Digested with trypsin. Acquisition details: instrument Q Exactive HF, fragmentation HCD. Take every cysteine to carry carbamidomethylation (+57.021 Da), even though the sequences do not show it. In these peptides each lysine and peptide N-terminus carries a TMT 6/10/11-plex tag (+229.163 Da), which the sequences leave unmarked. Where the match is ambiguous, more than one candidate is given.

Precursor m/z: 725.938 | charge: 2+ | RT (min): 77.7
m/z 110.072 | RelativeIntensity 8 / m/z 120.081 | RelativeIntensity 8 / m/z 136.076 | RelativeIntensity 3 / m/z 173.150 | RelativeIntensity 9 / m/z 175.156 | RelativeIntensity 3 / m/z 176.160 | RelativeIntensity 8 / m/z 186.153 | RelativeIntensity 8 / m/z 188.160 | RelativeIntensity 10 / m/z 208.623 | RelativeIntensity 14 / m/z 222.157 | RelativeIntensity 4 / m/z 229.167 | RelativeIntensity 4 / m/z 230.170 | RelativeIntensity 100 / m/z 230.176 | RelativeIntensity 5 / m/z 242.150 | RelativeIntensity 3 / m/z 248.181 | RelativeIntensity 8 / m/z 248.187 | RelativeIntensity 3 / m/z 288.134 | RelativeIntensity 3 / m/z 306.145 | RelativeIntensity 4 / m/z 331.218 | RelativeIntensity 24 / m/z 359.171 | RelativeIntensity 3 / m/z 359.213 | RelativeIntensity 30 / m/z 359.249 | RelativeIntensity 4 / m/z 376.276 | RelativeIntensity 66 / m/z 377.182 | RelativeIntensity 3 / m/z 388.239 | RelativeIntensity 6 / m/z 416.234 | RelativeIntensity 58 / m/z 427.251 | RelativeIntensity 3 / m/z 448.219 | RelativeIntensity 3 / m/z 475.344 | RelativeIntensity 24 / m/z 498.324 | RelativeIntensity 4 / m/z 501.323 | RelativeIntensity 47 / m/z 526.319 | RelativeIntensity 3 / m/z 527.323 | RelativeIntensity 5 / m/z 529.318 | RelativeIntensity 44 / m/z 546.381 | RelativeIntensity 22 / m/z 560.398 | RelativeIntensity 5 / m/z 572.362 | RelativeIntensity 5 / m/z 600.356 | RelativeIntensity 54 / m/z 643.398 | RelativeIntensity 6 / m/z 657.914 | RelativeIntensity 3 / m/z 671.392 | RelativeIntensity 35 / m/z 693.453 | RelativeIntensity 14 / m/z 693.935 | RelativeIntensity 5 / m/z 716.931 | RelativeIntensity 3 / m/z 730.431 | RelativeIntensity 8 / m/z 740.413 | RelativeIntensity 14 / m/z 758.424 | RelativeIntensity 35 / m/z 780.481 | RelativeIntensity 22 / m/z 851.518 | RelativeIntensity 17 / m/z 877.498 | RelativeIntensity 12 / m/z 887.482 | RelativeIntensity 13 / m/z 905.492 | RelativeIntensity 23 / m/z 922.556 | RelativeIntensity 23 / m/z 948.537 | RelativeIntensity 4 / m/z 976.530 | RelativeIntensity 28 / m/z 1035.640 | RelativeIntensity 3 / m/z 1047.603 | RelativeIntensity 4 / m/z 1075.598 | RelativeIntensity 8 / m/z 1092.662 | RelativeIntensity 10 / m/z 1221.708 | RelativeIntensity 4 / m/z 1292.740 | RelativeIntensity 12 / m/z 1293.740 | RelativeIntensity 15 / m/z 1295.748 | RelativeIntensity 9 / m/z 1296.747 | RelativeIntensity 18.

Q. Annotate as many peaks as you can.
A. imm. F = 120.08, cleaved tag = 230.17, internal-GIA = 242.15, internal-ASF-H2O = 288.13, internal-ASF = 306.15, a1 = 331.22, b1 = 359.21, y1-NH3 = 359.25, y1 = 376.28, internal-AASF = 377.18, a2 = 388.24, b2 = 416.23, y2 = 475.34, a3 = 501.32, b3 = 529.32, y3 = 546.38, a4 = 572.36, b4 = 600.36, a5 = 643.40, b5 = 671.39, y4 = 693.45, parent-H2O 2+ = 716.93, a6 = 730.43, b6-H2O = 740.41, b6 = 758.42, y5 = 780.48, y6 = 851.52, a7 = 877.50, b7-H2O = 887.48, b7 = 905.49, y7 = 922.56, a8 = 948.54, b8 = 976.53, y8 = 1035.64, a9 = 1047.60, b9 = 1075.60, y9 = 1092.66

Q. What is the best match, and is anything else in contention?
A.
* EGIAASFAVK | confident